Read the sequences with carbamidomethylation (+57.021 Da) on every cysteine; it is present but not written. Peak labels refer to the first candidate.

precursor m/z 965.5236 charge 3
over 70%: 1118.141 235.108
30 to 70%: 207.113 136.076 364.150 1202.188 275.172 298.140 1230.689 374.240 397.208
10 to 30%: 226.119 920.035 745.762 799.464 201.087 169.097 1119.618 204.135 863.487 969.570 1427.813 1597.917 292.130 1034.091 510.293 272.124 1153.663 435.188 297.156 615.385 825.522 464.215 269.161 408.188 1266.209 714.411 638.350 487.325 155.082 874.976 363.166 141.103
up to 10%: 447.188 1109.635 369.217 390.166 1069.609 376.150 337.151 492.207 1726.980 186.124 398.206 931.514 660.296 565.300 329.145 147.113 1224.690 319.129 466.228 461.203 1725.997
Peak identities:
imm(Y)	136.076
internal PA-CO	141.103
y1	147.113
internal GP	155.082
internal PA	169.097
y2-H2O	186.124
internal AE	201.087
y2	204.135
a2	207.113
internal QP	226.119
b2	235.108
internal AEA	272.124
y3	275.172
internal AGPA	297.156
internal PAE	298.140
internal AEAG	329.145
b3	364.150
y4	374.240
internal PAEV	397.208
b4	435.188
a5	464.215
internal PAPAE	466.228
y5	487.325
b5	492.207
internal PAEVL	510.293
internal PAPAEV	565.300
y7	615.385
internal PAEVLQ	638.350
b7	660.296
y15²⁺	714.411
y17²⁺	799.464
y9	825.522
y18²⁺	863.487
y19²⁺	920.035
y20²⁺	969.570
y21²⁺	1034.091
y22²⁺	1069.609
y23²⁺	1118.141
y24²⁺	1153.663
y25²⁺	1202.188
y26²⁺	1230.689
y27²⁺	1266.209
y15	1427.813
y17	1597.917
First choice: YAEAGPAPAEVLQGLGGGFRQPLGAIVAGK
Posterior probability: 0.99
Other possibilities: n/a
Mods: none | Share of listed intensity explained: 83% | Bond coverage: 20 of 29 | Observed mass: 2893.549 Da

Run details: Recorded for this sample: run type: standard. Fragmentation: HCD. Origin: chemical peptide synthesis.